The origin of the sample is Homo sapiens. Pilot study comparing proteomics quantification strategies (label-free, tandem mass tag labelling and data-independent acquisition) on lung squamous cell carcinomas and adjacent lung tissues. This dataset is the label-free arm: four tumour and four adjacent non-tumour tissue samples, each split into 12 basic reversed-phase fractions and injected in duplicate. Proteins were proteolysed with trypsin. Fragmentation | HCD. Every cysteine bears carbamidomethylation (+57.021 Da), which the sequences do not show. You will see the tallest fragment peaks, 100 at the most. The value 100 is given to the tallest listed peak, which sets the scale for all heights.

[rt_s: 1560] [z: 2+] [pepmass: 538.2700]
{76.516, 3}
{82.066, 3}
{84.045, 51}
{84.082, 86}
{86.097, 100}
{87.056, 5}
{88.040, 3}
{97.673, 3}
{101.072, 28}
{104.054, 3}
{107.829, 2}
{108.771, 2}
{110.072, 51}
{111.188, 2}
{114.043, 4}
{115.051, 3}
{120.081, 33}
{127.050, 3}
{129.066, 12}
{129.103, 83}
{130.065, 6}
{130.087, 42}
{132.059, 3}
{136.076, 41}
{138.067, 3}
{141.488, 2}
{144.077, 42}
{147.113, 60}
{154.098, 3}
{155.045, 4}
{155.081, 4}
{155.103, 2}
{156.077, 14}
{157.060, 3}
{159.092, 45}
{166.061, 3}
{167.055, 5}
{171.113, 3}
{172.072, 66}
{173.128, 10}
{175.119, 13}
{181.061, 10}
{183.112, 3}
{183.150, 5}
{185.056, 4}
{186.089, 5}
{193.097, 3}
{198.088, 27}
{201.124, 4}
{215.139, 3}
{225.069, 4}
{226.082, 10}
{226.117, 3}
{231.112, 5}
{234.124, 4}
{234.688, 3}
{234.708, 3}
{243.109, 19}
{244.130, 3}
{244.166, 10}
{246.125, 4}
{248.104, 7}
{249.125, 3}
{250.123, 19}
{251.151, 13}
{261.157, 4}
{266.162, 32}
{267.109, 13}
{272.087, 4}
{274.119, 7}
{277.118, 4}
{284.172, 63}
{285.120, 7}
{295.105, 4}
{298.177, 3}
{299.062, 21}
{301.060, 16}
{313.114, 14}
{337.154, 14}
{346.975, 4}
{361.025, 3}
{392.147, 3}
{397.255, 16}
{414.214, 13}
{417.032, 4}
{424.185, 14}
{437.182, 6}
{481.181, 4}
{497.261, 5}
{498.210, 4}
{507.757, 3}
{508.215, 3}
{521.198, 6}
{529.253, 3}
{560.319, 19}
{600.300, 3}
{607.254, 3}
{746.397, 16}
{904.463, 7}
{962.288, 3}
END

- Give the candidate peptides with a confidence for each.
  [Carbamyl]-QASWYIHK
Conf.: confident
Next best: -

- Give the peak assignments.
  84.045 (imm. Q-NH3), 84.082 (imm. K-NH3), 86.097 (imm. L/I), 101.072 (imm. Q), 110.072 (imm. H), 129.103 (y1-H2O), 130.087 (y1-NH3), 136.076 (imm. Y), 144.077 (a1), 147.113 (y1), 159.092 (imm. W), 172.072 (b1), 226.082 (b2-NH3), 243.109 (b2), 246.125 (internal SW-CO), 251.151 (internal IH), 266.162 (y2-H2O), 274.119 (internal SW), 284.172 (y2), 313.114 (b3-NH3), 397.255 (y3), 414.214 (internal YIH), 437.182 (internal SWY), 498.210 (b4-H2O), 508.215 (internal ASWY), 560.319 (y4), 746.397 (y5), 904.463 (y7)

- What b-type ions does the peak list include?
  b1 and b2.